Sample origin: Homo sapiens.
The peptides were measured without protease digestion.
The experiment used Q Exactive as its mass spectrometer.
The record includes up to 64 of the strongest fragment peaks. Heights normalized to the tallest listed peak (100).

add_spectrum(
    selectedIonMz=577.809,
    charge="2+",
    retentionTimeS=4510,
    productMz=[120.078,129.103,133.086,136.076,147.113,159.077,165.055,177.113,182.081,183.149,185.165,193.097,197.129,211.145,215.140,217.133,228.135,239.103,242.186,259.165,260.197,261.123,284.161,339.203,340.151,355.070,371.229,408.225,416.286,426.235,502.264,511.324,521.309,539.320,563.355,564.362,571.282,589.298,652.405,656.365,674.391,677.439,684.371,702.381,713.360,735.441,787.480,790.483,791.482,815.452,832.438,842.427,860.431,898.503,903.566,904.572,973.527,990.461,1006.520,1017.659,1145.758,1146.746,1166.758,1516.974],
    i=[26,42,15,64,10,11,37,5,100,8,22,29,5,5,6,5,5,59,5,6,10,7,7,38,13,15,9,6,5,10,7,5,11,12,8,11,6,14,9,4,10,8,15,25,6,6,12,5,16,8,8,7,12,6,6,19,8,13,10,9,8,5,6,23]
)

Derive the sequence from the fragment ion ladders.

A precursor at m/z 577.809 with charge 2+ means a neutral mass of 1153.603 Da.

The y-ion series, read from the C-terminus, with a start of 19.018 (water plus a proton):
y1 182.081: +163.063 = Y
y2 239.103: +57.022 = G
y3 340.151: +101.048 = T
The gap from the last y ion to the whole peptide (MH+) is 814.46, which corresponds to an unresolved gap

From a start of one proton (1.007), the b ions read from the N-terminal end:
b2 261.123: +260.116 = possibly L/I + M(+15.99), or P + Y
b4 502.264: +241.141 = possibly L/I + Q
b5 589.298: +87.034 = S
b6 702.381: +113.083 = L/I
b 973.527: +271.146 = possibly D + R
From the final b ion to the whole peptide (MH+ minus water): 163.07 = Y

Across the two ladders, b 702.381 to the complement of y 340.151: 113.09 = L/I

That gives [gap 260.116][gap 241.141]SLLTGY; these steps do not settle the rest. Any L could be I.

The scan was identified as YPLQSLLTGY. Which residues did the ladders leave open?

Gap 260.116 -> YP (260.116)
Gap 241.141 -> LQ (241.143)
Calculated mass 1153.602 Da; observed 1153.603 Da.

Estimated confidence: 99%
Ions assigned:
y1 182.081
y2 239.103
y3 340.151
b2 261.123
b4 502.264
b5 589.298
b6 702.381
b9 973.527
b5-H2O 571.282
b6-H2O 684.371
b8-H2O 898.503
a6 674.391
int PLQ 339.203
int PLQS 426.235
int PLQSL 539.320
int PLQSLL 652.405
imm. Y 136.076